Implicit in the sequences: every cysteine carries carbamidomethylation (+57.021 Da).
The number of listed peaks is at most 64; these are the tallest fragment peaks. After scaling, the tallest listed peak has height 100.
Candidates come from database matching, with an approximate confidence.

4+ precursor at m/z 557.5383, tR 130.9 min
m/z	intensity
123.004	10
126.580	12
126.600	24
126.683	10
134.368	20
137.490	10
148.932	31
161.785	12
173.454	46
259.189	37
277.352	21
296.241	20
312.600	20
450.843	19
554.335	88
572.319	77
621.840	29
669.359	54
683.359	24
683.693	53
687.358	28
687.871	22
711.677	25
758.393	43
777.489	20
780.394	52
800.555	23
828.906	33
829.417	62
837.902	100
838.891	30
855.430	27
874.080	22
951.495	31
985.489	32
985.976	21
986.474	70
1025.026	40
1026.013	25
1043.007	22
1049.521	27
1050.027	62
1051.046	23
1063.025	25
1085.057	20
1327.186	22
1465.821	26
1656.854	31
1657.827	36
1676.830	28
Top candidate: YFLLDADMQSLRWEPSKK
Match confidence: 0.99
Elemental formula: C102H155N25O29S
Calculated mass: 2226.1143 Da
Measured neutral mass: 2226.124 Da
Order not shown by the fragments: F2-L4, A6-D7, Q9-R12, E14-S16
Peak labels: 837.902 (z14(2+)) | 554.335 (c4) | 572.319 (z5) | 986.474 (c8) | 1050.027 (c17(2+) isotope) | 669.359 (c5) | 683.693 (z17(3+) isotope) | 780.394 (z13(2+)) | 758.393 (z6) | 259.189 (z2) | 828.906 (c13(2+)) | 985.489 (c16(2+)) | 621.840 (z10(2+)) | 687.358 (z11(2+)) | 855.430 (c7) | 1049.521 (c17(2+)) | 683.359 (z17(3+))

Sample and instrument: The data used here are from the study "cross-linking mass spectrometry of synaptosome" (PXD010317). Organism: Mus musculus. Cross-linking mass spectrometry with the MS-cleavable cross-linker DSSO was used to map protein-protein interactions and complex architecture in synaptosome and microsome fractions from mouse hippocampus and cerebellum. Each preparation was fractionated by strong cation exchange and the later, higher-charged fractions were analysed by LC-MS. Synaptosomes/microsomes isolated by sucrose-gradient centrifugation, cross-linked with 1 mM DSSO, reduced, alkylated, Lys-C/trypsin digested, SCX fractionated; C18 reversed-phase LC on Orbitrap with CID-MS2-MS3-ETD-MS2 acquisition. Conditions of this sample: run type: fraction series; strain: C57BL/6; material: cerebellum; extract: synaptosome fraction; treatment: DSSO cross-linking; fraction: SCX fraction 19. Peptides were produced with trypsin as the protease. The measurements used LTQ Orbitrap Elite as the mass spectrometer and ETD for fragmentation.